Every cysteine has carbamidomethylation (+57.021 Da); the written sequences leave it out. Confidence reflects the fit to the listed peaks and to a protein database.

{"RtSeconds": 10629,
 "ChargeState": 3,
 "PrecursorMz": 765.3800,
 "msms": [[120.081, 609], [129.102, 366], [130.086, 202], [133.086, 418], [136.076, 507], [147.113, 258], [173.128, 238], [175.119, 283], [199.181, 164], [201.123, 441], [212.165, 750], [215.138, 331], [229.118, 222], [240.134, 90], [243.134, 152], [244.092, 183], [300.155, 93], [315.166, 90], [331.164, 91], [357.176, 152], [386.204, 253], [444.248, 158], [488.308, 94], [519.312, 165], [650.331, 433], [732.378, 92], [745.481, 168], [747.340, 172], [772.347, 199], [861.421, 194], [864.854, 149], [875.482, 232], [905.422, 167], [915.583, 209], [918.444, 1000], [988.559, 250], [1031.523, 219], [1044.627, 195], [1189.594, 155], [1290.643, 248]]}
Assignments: 147.11 y1, 488.31 y4, 732.38 y6, 861.42 y7, 918.44 y8, 1031.52 y9, 1189.59 y11, 1290.64 y12, 201.12 b2, 315.17 b3, 386.20 b4, 129.10 y1-H2O, 130.09 y1-NH3, 173.13 a2, 215.14 internal TI, 229.12 internal ID, 244.09 internal DQ, 300.16 internal AID, 357.18 internal IDQ, 136.08 imm. Y
Top candidate: ISNAIDQYVTGTIGEDEDLIK
Estimated confidence: 0.99
Other possibilities: none found
Modified residues: none; Molecular formula: C99H160N24O38; Calculated monoisotopic mass: 2293.1325 Da; Precursor mass error: -6.3 ppm; Backbone bonds with an ion: 11 of 20; Source protein: Bifunctional purine biosynthesis protein ATIC (ATIC, P31939); Position in protein: 487-507; Precursor neutral mass: 2293.118 Da; Stretches of unproven order: I1-S2, I5-V9, G11-T12, D16-E17, D18-I20

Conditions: The sample comes from Homo sapiens. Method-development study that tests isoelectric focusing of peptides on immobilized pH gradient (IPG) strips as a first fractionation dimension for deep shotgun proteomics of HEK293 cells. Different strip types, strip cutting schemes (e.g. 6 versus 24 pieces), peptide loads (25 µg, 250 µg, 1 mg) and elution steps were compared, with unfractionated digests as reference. Sample conditions: run type: fraction series; strain: HEK293; material: cells; dose: 250 µg peptide; fraction: 01. Fragmentation | HCD.